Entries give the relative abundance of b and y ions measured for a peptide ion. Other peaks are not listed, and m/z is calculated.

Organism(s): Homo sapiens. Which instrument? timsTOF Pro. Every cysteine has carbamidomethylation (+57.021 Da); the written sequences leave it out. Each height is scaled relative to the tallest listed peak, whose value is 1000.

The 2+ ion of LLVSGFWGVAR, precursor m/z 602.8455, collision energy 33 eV
* 326.244 (967) "b3"
* 402.246 (463) "y4"
* 413.276 (975) "b4"
* 588.325 (719) "y5"
* 735.394 (967) "y6"
* 792.415 (471) "y7"
* 879.447 (834) "y8"
* 978.516 (1000) "y9"

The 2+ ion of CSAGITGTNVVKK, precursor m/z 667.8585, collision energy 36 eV
* 319.107 (366) "b3"
* 374.276 (496) "y3"
* 376.129 (295) "b4"
* 587.388 (299) "y5"
* 590.260 (245) "b6"
* 745.457 (219) "y7"
* 846.504 (1000) "y8"
* 959.588 (335) "y9"
* 961.441 (237) "b10"
* 1016.610 (357) "y10"
* 1087.647 (188) "y11"
* 1174.679 (290) "y12"

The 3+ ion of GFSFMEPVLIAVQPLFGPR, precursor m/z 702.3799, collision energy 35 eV
* 329.193 (361) "y3"
* 439.198 (306) "b4"
* 457.266 (1000) "y8++"
* 476.262 (389) "y4"
* 686.398 (833) "y6"
* 699.281 (190) "b6"
* 703.930 (366) "y13++"
* 814.457 (245) "y7"
* 913.525 (130) "y8"
* 984.562 (384) "y9"
* 1097.647 (259) "y10"
* 1406.852 (204) "y13"

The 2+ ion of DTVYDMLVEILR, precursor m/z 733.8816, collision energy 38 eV
* 316.150 (1000) "b3"
* 479.214 (335) "b4"
* 530.330 (310) "y4"
* 594.241 (551) "b5"
* 629.398 (437) "y5"
* 742.482 (607) "y6"
* 838.365 (525) "b7"
* 873.523 (646) "y7"
* 988.550 (538) "y8"
* 1151.613 (715) "y9"
* 1250.681 (215) "y10"

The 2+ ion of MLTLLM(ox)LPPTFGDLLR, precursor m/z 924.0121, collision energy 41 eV
* 346.180 (742) "b3"
* 459.264 (784) "b4"
* 572.348 (804) "b5"
* 573.336 (1000) "y5"
* 719.383 (732) "b6"
* 720.404 (691) "y6"
* 832.467 (546) "b7"
* 929.520 (897) "b8"
* 1015.557 (1000) "y9"
* 1128.641 (587) "y10"
* 1275.677 (773) "y11"

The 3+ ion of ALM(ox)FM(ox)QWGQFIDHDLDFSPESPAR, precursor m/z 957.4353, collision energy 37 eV
* 328.672 (594) "y6++"
* 343.209 (366) "y3"
* 479.232 (623) "b4"
* 559.283 (377) "y5"
* 626.268 (354) "b5"
* 656.336 (651) "y6"
* 685.820 (531) "y12++"
* 754.326 (411) "b6"
* 799.876 (537) "y14++"
* 819.366 (366) "b13++"
* 873.410 (548) "y15++"
* 876.879 (240) "b14++"
* 890.437 (428) "y8"
* 937.439 (668) "y16++"
* 940.406 (554) "b7"
* 965.950 (349) "y17++"
* 997.427 (354) "b8"
* 1005.464 (486) "y9"
* 1064.469 (537) "b17++"
* 1123.019 (1000) "y19++"
* 1196.537 (143) "y20++"
* 1270.071 (280) "y21++"
* 1272.554 (737) "b10"

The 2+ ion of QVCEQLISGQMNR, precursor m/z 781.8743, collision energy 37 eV
* 420.202 (766) "y3"
* 517.208 (589) "b4"
* 548.261 (791) "y4"
* 605.282 (621) "y5"
* 645.266 (548) "b5"
* 692.314 (823) "y6"
* 758.350 (468) "b6"
* 805.398 (871) "y7"
* 871.434 (476) "b7"
* 918.483 (645) "y8"
* 1046.541 (1000) "y9"
* 1175.584 (339) "y10"
* 1335.614 (661) "y11"

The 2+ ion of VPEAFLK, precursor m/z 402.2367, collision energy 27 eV
* 260.197 (75) "y2"
* 407.265 (782) "y3"
* 478.302 (1000) "y4"
* 607.345 (970) "y5"
* 704.398 (790) "y6"

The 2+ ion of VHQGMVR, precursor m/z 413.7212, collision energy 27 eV
* 237.135 (677) "b2"
* 405.228 (345) "y3"
* 553.255 (284) "b5"
* 590.308 (1000) "y5"
* 727.367 (689) "y6"

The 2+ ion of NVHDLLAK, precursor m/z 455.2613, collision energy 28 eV
* 218.150 (1000) "y2"
* 331.234 (431) "y3"
* 351.178 (830) "b3"
* 444.318 (455) "y4"
* 466.204 (502) "b4"
* 559.345 (427) "y5"
* 579.289 (943) "b5"
* 692.373 (355) "b6"
* 696.404 (758) "y6"
* 795.472 (142) "y7"